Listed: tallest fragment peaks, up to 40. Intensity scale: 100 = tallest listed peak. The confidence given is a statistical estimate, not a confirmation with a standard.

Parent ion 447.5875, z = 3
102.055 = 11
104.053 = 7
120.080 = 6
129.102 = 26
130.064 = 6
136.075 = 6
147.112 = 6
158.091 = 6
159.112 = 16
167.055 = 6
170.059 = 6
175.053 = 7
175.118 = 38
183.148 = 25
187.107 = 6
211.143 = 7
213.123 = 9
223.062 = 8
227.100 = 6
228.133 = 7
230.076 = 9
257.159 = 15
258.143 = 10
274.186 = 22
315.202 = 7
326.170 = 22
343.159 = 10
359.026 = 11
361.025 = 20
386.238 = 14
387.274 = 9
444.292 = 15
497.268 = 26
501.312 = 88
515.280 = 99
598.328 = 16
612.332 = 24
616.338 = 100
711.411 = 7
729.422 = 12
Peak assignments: {"102.055": "Imm-E", "158.091": "y1-NH3", "159.112": "internal SV-CO", "175.118": "y1", "183.148": "internal PL-CO", "187.107": "internal SV", "211.143": "internal PL", "227.100": "internal EP", "228.133": "internal GGL", "230.076": "internal DGG", "257.159": "y2-NH3", "258.143": "b5^2", "274.186": "y2", "315.202": "b3", "326.170": "internal PLD", "343.159": "internal LDGG", "386.238": "b4", "387.274": "y3", "444.292": "y4", "497.268": "b5-H2O", "501.312": "y5", "515.280": "b5", "598.328": "y6-H2O", "612.332": "b6", "616.338": "y6", "711.411": "y7-H2O", "729.422": "y7"}
Peptide call: KSVAEPLDGGLVR
Confidence: very high
Mods: none
Molecular formula: C58H101N17O19
Share of listed intensity explained: 83%
Backbone bonds with an ion: 10 of 12
Neutral mass: 1339.741 Da

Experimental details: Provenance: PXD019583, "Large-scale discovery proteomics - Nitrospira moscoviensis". The sample is from Nitrospira moscoviensis. Sample conditions: run type: fraction series; strain: M-1; genome: NZ_CP011801.1; material: cells; medium: NOB mineral salts medium with nitrite; setting: membrane bioreactor, steady state; extract: soluble protein fraction, high pH reversed-phase fractionated; fraction: high pH fraction 3. The proteins were cleaved with trypsin. The instrument was Q Exactive.